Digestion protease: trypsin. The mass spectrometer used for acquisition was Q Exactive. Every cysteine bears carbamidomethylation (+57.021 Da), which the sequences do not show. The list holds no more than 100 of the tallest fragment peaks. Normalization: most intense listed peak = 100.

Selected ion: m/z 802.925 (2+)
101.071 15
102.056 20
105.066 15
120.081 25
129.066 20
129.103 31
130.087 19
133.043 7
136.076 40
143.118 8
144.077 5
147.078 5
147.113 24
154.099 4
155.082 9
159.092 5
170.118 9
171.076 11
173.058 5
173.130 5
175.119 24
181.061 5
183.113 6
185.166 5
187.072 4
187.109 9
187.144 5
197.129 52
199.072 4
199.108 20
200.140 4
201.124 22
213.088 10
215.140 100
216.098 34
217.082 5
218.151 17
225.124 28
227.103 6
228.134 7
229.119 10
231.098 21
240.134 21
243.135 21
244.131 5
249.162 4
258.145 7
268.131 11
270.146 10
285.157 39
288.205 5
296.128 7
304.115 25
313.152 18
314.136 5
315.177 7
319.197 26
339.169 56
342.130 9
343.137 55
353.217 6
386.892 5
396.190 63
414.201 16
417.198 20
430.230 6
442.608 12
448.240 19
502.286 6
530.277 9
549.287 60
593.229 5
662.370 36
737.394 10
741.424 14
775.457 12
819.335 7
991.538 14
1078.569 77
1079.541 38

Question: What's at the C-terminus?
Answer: That is lysine (K).

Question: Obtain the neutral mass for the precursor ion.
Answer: The m/z less the proton mass (1.00728), all multiplied by 2, is 1603.835 Da.

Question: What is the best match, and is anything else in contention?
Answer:
1. EINGLSTDIITETAK, probability 0.99

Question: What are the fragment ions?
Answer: {"215.140": "a2", "1078.569": "y10", "396.190": "b4-H2O", "549.287": "y5", "339.169": "b3-H2O", "285.157": "ING internal", "662.370": "y6", "129.103": "y1-H2O", "225.124": "b2-H2O", "319.197": "y3", "304.115": "STD internal", "147.113": "y1", "201.124": "y2-NH3", "231.098": "TE internal", "240.134": "GLS-H2O internal", "243.135": "b2", "417.198": "LSTD internal", "102.056": "a1", "130.087": "y1-NH3", "448.240": "y4", "218.151": "y2", "414.201": "b4", "991.538": "y9", "775.457": "y7", "213.088": "TE-H2O internal", "229.119": "DI internal", "258.145": "GLS internal", "228.134": "IN internal", "430.230": "y4-H2O", "217.082": "TD internal", "199.072": "TD-H2O internal", "200.140": "y2-H2O"}

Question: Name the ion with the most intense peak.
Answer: The signal at m/z 215.140 is annotated a2: the first 2 residues (EI), charge 1+, minus CO.

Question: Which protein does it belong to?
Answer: Uncharacterized protein (HMPREF9195_01617, A0AA87NTY4, Treponema medium), residues 81 to 95.

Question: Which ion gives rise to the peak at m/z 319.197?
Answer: The signal at m/z 319.197 corresponds to y3, namely the last 3 residues (TAK), charge 1+.

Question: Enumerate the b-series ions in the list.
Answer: b2 and b4.